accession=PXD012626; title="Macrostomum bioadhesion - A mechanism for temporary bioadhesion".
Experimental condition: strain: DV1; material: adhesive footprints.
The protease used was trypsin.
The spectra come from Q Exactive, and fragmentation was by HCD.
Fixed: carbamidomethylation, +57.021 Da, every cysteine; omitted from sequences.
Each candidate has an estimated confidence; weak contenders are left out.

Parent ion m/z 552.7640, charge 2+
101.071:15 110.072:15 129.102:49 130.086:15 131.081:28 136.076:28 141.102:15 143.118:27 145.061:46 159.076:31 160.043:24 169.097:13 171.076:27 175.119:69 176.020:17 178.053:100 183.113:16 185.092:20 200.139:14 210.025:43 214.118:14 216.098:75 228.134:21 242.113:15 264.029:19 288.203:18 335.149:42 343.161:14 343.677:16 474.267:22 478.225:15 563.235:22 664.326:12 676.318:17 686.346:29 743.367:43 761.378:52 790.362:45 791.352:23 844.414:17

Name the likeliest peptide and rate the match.
SGAVNLNNCR (very strong)

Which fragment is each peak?
| m/z | ion |
|---|---|
| 145.06 | b2+ |
| 175.12 | y1+ |
| 216.10 | b3+ |
| 228.13 | int. GAV |
| 335.15 | y2+ |
| 563.24 | y4+ |
| 676.32 | y5+ |
| 790.36 | y6+ |

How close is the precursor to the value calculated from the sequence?
A theoretical m/z of 552.7644 puts the error at -0.7 ppm.

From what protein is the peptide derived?
WSC domain-containing protein (BOX15_Mlig032065g1, A0A267G580), residues 334 to 343; number of other genes with the same peptide: 4.